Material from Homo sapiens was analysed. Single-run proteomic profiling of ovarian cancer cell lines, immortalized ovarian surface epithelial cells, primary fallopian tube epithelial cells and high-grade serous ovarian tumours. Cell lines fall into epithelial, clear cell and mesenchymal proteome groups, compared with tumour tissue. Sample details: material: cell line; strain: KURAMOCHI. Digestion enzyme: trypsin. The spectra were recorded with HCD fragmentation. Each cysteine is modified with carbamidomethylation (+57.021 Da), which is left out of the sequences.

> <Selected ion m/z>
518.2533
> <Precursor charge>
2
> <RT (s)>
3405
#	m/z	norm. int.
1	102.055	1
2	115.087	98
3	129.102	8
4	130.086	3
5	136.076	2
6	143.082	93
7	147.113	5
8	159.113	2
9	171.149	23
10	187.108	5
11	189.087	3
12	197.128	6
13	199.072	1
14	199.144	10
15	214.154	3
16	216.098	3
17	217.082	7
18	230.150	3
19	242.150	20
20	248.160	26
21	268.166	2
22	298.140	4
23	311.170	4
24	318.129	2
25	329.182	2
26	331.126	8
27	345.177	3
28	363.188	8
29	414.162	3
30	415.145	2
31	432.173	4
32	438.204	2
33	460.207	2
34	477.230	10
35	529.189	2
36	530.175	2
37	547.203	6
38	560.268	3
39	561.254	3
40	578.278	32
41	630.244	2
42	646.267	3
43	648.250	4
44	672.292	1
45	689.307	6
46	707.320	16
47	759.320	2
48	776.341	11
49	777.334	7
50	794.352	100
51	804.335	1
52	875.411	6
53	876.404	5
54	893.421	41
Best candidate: [Carbamyl]-VVSETNDTK 0.99
PTMs: carbamylation on the N-terminus; Molecular formula: C41H70N12O19; Calculated mass: 1034.4880 Da; Intensity explained: 86%; Measured neutral mass: 1034.492 Da
Fragment annotation: 102.055 imm. E, 115.087 a1, 129.102 y1-H2O, 130.086 y1-NH3, 143.082 b1, 147.113 y1, 159.113 int. VS-CO, 187.108 int. VS, 189.087 int. SE-CO, 199.072 int. SE-H2O, 214.154 a2, 216.098 int. TN, 217.082 int. SE, 230.150 y2-H2O, 242.150 b2, 248.160 y2, 311.170 b3-H2O, 318.129 int. SET, 329.182 b3, 331.126 int. TND, 345.177 y3-H2O, 363.188 y3, 432.173 int. SETN, 438.204 y8-H2O^2+, 460.207 y4-NH3, 477.230 y4, 560.268 y5-H2O, 561.254 y5-NH3, 578.278 y5, 689.307 y6-H2O, 707.320 y6, 776.341 y7-H2O, 794.352 y7, 875.411 y8-H2O, 893.421 y8